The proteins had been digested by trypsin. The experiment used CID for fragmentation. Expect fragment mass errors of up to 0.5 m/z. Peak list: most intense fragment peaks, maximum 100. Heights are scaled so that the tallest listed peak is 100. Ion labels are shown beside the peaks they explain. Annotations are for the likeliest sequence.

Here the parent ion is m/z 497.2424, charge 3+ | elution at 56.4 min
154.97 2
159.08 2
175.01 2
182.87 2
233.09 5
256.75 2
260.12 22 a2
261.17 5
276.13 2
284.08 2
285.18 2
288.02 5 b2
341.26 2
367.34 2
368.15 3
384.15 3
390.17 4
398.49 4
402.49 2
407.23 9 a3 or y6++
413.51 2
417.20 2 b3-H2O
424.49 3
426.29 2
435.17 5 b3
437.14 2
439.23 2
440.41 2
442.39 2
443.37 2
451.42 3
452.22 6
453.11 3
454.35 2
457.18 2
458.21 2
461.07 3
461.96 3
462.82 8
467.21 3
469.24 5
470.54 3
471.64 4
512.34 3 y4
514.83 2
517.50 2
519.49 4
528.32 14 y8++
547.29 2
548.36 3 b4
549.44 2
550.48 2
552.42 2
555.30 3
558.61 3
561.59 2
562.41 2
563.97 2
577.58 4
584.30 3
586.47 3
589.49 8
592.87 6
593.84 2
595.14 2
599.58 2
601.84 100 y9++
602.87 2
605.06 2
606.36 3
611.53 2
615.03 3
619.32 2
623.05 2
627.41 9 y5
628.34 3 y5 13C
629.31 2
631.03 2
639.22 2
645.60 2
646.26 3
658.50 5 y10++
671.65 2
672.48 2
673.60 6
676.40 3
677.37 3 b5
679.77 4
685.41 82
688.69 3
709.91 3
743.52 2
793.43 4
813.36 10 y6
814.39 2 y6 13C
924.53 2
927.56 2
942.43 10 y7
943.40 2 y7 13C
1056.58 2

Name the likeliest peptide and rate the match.
C(+71.04)IFLEWDHVEK
Match probability: 0.90

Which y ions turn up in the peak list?
y4, y5, y6, y7, y8, y9 and y10.

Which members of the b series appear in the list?
b2, b3, b4 and b5.

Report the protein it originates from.
Leucine-rich glioma-inactivated protein 1 (Lgi1, Q9JIA1, Mus musculus), residues 260 to 270 (shared; other genes: 1).